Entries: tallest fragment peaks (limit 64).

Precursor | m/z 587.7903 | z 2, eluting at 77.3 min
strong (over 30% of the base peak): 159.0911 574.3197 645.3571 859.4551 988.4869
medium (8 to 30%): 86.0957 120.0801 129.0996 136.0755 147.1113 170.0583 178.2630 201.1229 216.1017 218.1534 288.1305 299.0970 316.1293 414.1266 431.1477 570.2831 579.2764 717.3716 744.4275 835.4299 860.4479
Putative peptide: WEDVAGLEGAK (prob. 0.99)
Mods: none
Molecular formula: C52H79N13O18
Calculated mass: 1173.5666 Da
Error: -0.5 ppm
Intensity explained: 65%
Stretches of unproven order: G6-G9
Peaks accounted for: imm(L/I) = 86.0957 | y1 = 147.1113 | imm(W) = 159.0911 | y2-17 = 201.1229 | y2 = 218.1534 | a2 = 288.1305 | b2 = 316.1293 | b3 = 431.1477 | y6 = 574.3197 | prec-17^2 = 579.2764 | y7 = 645.3571 | y8 = 744.4275 | y9 = 859.4551 | y10 = 988.4869

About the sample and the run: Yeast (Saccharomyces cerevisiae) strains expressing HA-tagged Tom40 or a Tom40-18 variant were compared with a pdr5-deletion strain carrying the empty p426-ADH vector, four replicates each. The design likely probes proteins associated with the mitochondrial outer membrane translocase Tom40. Experimental condition: organism: Saccharomyces cerevisiae. The digesting enzyme was trypsin. The technique used to fragment the peptides was HCD.